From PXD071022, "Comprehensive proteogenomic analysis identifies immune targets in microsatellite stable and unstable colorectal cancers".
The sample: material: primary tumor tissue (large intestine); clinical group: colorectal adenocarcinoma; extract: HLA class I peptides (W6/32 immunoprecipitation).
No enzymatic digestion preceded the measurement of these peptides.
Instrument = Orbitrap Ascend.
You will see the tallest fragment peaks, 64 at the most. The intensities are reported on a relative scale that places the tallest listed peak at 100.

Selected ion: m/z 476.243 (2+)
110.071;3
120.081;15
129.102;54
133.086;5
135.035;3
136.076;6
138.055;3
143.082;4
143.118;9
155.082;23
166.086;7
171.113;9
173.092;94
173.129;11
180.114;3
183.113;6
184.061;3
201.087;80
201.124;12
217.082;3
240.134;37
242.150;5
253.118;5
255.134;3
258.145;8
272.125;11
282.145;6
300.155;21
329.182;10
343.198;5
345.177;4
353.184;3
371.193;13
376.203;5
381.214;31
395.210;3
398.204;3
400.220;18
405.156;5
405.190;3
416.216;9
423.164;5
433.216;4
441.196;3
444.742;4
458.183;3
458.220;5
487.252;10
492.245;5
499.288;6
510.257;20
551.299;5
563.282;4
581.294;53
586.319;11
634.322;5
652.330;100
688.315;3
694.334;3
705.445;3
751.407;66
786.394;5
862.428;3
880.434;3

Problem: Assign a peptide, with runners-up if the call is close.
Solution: AEVAAEKSF, 99%

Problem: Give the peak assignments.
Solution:
| m/z | ion |
|---|---|
| 652.330 | y6 |
| 173.092 | a2 |
| 201.087 | b2 |
| 581.294 | y5 |
| 240.134 | int. EK-H2O |
| 381.214 | y3 |
| 300.155 | b3 |
| 510.257 | y4 |
| 400.220 | int. AAEK |
| 120.081 | imm F |
| 371.193 | b4 |
| 272.125 | int. AAE |
| 329.182 | int. AEK |
| 416.216 | int. AEKS |
| 143.118 | int. VA-CO |
| 171.113 | int. VA |
| 258.145 | int. EK |
| 166.086 | y1 |
| 282.145 | b3-H2O |
| 343.198 | a4 |
| 634.322 | y6-H2O |
| 786.394 | b8 |
| 376.203 | y7^2+ |
| 242.150 | int. VAA |
| 492.245 | y4-H2O |
| 253.118 | y2 |
| 345.177 | int. EKS |
| 143.082 | int. AA |
| 563.282 | y5-H2O |
| 353.184 | b4-H2O |
| 862.428 | y8-H2O |
| 880.434 | y8 |

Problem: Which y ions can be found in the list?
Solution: y1, y2, y3, y4, y5, y6, y7 and y8.

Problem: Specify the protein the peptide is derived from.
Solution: Pre-mRNA-splicing factor RBM22 (RBM22, Q9NW64), residues 280 to 288.

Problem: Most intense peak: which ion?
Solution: The ion y6 accounts for m/z 652.330: the last 6 residues (AAEKSF), charge 1+.